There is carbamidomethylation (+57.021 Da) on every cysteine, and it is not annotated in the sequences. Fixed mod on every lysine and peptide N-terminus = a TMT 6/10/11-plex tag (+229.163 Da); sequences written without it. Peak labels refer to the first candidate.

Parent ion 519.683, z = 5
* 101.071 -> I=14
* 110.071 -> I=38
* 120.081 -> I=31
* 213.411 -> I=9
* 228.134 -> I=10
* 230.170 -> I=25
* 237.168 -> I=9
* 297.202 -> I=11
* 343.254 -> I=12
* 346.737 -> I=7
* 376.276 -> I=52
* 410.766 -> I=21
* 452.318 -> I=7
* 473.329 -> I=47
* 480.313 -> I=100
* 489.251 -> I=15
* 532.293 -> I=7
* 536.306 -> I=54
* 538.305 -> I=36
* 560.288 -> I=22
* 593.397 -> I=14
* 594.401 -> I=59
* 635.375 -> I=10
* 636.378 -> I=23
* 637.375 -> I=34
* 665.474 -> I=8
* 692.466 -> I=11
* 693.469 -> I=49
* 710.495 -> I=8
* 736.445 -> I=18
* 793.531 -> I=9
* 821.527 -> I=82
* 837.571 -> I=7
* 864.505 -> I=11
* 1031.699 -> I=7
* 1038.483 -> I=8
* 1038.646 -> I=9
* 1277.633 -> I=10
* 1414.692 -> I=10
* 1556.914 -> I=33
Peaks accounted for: Imm-H (110.071); Imm-F (120.081); cleaved tag (230.170); y2++ (237.168); y1+ (376.276); y2+ (473.329); b3+ (489.251); a4+ (532.293); b4+ (560.288); b10+ (1277.633); b11+ (1414.692)
Interpretation: DGSAFEDGLRHPFIVNHPK
Assignment confidence: good
Competing matches: none in contention
Mods: only the fixed ones
Elemental formula: C112[13C]8H182N30[15N]2O32
Calculated mass: 2593.3807 Da
Share of listed intensity explained: 28%
From protein: Double-stranded RNA-specific adenosine deaminase (ADAR, P55265)
Residues: 1087-1105
Organism: Homo sapiens
Measured neutral mass: 2593.379 Da

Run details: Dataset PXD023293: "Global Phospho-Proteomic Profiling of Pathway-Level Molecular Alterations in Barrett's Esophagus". The sample was taken from Homo sapiens. Conditions of this sample: material: esophageal biopsy; multiplexed: Barrett's esophagus, paired adjacent normal and non-Barrett's control biopsies. Proteolysis: trypsin. Recorded on Q Exactive HF-X. These are deconvoluted peaks, so an ion of higher charge, the precursor included, can appear at its 1+ m/z.